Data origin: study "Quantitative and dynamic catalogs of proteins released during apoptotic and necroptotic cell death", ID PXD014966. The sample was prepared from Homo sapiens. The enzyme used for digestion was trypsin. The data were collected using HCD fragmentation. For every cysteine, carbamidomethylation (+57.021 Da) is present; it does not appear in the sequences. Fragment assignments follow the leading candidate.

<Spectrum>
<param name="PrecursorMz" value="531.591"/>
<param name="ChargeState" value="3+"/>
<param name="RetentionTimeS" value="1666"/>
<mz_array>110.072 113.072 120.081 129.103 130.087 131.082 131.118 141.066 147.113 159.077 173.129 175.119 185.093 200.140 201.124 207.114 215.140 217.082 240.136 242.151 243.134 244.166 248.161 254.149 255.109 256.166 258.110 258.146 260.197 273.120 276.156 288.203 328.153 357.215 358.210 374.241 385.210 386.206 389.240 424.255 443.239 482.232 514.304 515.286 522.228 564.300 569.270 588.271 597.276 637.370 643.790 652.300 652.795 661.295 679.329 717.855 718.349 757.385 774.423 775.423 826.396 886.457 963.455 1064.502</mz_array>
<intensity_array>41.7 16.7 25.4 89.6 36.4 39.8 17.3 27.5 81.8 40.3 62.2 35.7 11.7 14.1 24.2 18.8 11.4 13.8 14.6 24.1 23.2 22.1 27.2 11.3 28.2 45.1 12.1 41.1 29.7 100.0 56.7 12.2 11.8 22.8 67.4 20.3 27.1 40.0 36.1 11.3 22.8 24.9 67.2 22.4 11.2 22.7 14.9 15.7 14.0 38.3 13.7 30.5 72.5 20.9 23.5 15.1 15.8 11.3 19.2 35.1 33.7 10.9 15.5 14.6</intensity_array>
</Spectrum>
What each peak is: 110.072: imm. H; 120.081: imm. F; 129.103: y1-H2O; 130.087: y1-NH3; 131.082: a2; 141.066: b2-H2O; 147.113: y1; 159.077: b2; 244.166: a3; 248.161: y2; 254.149: b3-H2O; 358.210: y3-H2O; 482.232: y8 2+; 564.300: y5; 588.271: y10-H2O 2+; 597.276: y10 2+; 652.300: y11-H2O 2+; 652.795: y11-NH3 2+; 679.329: y6; 717.855: y12 2+; 826.396: y7; 963.455: y8; 1064.502: y9
Potential peptides:
- ASLQETHFDSTQTK	confident
Modifications: none | Calculated mass: 1591.7478 Da | Bonds covered: 9 of 13 | Neutral mass: 1591.751 Da